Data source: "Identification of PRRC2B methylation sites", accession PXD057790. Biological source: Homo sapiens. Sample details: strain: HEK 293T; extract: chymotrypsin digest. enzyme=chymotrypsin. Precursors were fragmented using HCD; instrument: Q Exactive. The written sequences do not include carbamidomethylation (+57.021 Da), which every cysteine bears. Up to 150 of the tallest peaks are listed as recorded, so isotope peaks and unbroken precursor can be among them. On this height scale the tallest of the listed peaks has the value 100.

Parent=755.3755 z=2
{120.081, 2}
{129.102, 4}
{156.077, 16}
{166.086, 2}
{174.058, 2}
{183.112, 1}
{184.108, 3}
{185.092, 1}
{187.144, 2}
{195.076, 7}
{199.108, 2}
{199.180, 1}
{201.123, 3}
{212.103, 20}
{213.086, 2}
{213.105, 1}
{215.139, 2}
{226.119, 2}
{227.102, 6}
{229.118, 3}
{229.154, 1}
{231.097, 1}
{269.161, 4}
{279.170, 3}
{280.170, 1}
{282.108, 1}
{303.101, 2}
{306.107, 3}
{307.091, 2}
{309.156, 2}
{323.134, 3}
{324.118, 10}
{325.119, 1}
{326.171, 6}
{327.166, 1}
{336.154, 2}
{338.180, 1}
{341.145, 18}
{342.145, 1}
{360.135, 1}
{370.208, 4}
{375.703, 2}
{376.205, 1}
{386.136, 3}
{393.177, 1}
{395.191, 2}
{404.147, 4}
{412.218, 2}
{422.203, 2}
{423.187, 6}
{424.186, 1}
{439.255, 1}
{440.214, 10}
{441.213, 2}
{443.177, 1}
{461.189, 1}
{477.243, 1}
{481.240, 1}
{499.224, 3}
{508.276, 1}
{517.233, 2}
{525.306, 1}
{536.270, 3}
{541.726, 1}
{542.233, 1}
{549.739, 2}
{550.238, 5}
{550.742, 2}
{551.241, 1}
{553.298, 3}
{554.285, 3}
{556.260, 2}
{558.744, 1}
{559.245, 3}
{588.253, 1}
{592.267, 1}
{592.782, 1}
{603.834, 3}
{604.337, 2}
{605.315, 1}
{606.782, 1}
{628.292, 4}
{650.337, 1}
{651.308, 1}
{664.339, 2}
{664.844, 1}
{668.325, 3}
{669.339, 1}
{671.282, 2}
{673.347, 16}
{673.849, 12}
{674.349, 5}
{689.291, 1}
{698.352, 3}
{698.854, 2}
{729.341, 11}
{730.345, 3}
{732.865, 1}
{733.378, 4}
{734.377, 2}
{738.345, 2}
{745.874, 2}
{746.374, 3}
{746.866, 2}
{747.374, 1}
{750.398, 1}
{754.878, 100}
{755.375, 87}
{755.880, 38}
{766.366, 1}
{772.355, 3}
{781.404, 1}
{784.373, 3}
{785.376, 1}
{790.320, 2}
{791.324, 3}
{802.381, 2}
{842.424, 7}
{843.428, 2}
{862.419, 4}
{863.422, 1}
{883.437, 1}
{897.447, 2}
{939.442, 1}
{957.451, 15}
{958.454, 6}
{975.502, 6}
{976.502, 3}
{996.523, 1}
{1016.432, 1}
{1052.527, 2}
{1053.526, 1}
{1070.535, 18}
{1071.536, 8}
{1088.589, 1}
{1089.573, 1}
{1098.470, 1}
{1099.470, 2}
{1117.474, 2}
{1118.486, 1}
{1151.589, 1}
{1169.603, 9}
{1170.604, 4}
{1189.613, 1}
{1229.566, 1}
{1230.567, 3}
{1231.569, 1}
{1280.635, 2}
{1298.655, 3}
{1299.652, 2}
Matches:
1. NPEVLDITEETLH (99%)
Mods: none
Calculated monoisotopic mass: 1508.7359 Da
Precursor mass error: +0.4 ppm
Intensity explained: 57%
Backbone bonds with an ion: 11 of 12
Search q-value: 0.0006
Taxon: Homo sapiens
Observed mass: 1508.736 Da
Cleavage: one end was not made by the enzyme
Residues the ladder does not order: none
Annotation:
156.077 → y1
269.161 → y2
370.208 → y3
628.292 → y5
729.341 → y6
842.424 → y7
957.451 → y8
1070.535 → y9
1169.603 → y10
1298.655 → y11
698.352 → y12²⁺
212.103 → b2
341.145 → b3
440.214 → b4
553.298 → b5
668.325 → b6
781.404 → b7
481.240 → y4-H2O
939.442 → y8-H2O
1052.527 → y9-H2O
1151.589 → y10-H2O
1280.635 → y11-H2O
195.076 → b2-NH3
323.134 → b3-H2O
324.118 → b3-NH3
422.203 → b4-H2O
423.187 → b4-NH3
536.270 → b5-NH3
184.108 → a2
412.218 → a4
525.306 → a5
746.374 → precursor-H2O²⁺
746.866 → precursor-NH3²⁺
755.375 → precursor²⁺
187.144 → IT-CO internal
199.108 → PE-CO internal
201.123 → EV-CO internal
213.086 → TE-H2O internal
215.139 → IT internal
227.102 → PE internal
229.118 → EV internal
231.097 → TE internal
326.171 → PEV internal
439.255 → PEVL internal
461.189 → TEET internal
554.285 → PEVLD internal
213.105 → b2+i
325.119 → b3-NH3+i
342.145 → b3+i
424.186 → b4-NH3+i
441.213 → b4+i
698.854 → y12²⁺+i
730.345 → y6+i
747.374 → precursor-NH3²⁺+i
755.880 → precursor²⁺+i
843.428 → y7+i
958.454 → y8+i
1053.526 → y9-H2O+i
1071.536 → y9+i
1170.604 → y10+i
1299.652 → y11+i